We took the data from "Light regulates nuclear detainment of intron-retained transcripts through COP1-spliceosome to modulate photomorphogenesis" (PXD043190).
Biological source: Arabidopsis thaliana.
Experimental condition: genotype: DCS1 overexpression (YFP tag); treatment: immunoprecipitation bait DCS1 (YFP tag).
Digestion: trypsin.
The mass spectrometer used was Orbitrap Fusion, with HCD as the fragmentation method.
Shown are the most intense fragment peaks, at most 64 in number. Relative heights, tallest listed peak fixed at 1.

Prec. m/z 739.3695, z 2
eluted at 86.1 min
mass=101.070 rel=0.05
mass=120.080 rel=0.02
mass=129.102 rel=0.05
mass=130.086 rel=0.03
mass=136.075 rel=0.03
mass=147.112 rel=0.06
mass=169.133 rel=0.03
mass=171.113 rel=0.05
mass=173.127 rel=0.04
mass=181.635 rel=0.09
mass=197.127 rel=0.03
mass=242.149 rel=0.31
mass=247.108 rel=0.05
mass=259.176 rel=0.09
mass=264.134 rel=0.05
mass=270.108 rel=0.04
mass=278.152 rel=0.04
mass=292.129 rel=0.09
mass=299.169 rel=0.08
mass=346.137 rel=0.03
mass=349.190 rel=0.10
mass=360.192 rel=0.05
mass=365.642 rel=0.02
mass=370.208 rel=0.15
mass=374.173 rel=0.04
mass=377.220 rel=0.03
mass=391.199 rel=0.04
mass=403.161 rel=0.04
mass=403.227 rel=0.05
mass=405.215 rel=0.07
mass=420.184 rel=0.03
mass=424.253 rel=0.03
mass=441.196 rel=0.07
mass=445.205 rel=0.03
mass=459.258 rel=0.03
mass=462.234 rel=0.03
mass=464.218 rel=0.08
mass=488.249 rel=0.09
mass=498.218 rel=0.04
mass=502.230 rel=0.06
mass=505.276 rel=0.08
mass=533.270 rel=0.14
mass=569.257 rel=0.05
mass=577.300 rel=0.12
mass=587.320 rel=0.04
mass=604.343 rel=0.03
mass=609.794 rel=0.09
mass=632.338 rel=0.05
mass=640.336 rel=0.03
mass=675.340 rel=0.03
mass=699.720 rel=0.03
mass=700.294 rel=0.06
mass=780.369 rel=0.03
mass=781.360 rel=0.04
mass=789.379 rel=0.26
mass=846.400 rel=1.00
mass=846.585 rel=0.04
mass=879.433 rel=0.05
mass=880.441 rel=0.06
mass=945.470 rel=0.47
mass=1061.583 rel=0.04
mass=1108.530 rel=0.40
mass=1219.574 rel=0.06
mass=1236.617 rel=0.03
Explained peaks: 147.112 [y1] | 278.152 [y2] | 349.190 [y3] | 464.218 [y4] | 577.300 [y5] | 789.379 [y7] | 846.400 [y8] | 945.470 [y9] | 1108.530 [y10] | 675.340 [y12++] | 242.149 [b3] | 370.208 [b4] | 533.270 [b5] | 632.338 [b6] | 129.102 [y1-H2O] | 130.086 [y1-NH3] | 609.794 [y11-H2O++] | 101.070 [a2] | 505.276 [a5] | 604.343 [a6] | 171.113 [int(GL)] | 264.134 [int(QY-CO)] | 270.108 [int(GPD)] | 292.129 [int(QY)] | 299.169 [int(GLQ)] | 391.199 [int(QYV)] | 405.215 [int(LQY)] | 441.196 [int(PDLD)] | 462.234 [int(GLQY)] | 136.075 [immonium Y]
Matches:
#1 AGLQYVGPDLDAMK (99%)
Chemical formula: C65H104N16O21S
Calculated mass: 1476.7283 Da
Share of listed intensity explained: 73%
Cleavages seen: 11 of 13
Neutral mass: 1476.724 Da
Stretches of unproven order: A1-G2, P8-D9